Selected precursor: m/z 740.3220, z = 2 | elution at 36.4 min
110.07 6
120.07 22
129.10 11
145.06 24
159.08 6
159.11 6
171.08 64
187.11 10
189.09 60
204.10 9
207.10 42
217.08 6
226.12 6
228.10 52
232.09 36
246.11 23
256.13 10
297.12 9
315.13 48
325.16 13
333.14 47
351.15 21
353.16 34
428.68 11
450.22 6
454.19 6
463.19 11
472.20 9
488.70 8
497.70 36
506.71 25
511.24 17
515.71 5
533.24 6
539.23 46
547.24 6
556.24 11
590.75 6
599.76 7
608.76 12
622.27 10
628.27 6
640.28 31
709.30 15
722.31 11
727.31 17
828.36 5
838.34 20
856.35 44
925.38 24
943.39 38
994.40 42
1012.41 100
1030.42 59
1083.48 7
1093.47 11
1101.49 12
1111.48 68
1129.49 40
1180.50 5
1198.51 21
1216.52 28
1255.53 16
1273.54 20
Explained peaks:
y1 +T 120.07
y2 +S 207.10
y4 +SG 351.15
y5 +V 450.22
b2 +SA 159.08
b4 +GH 353.16
b5 +W 539.23
b6 +T 640.28
b7 +S 727.31
b8 +E 856.35
b8^2 428.68
b9 +S 943.39
b9^2 472.20
b10 +S 1030.42
b10^2 515.71
b11 +V 1129.49
b12 +S 1216.52
b12^2 608.76
b13 +G 1273.54
y2-H2O 189.09
y3-H2O 246.11
y4-H2O 333.14
b6-H2O 622.27
b7-H2O 709.30
b8-H2O 838.34
b9-H2O 925.38
b9-H2O^2 463.19
b10-H2O 1012.41
b10-H2O^2 506.71
b11-H2O 1111.48
b11-H2O^2 556.24
b12-H2O 1198.51
b12-H2O^2 599.76
b13-H2O 1255.53
b13-H2O^2 628.27
a4 325.16
a5 511.24
a8 828.36
a11 1101.49
int(SG) 145.06
int(SV-CO) 159.11
int(SV) 187.11
int(SE) 217.08
int(SGS) 232.09
imm. H 110.07
Peptide: SAGHWTSESSVSGST
How sure: almost certain, 99%
Elemental formula: C60H90N18O26
Calculated monoisotopic mass: 1478.6274 Da
Bond coverage: 12 of 14
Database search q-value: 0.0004
From protein: Fibrinogen alpha chain (FGA, P02671)
Protein positions: 369-383
Residues whose order the peaks leave open: S1-A2, G3-H4

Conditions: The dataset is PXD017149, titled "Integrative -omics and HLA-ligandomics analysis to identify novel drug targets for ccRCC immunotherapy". The sample analysed here came from Homo sapiens. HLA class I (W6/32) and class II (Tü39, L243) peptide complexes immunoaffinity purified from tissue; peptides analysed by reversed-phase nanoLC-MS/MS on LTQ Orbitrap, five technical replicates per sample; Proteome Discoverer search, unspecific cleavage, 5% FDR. Experimental condition: material: tumor tissue; clinical group: clear cell renal cell carcinoma; extract: HLA class II peptides (Tü39 and L243 immunoprecipitation). The samples were not digested with a protease. The mass spectrometer used was LTQ Orbitrap, with HCD as the fragmentation method.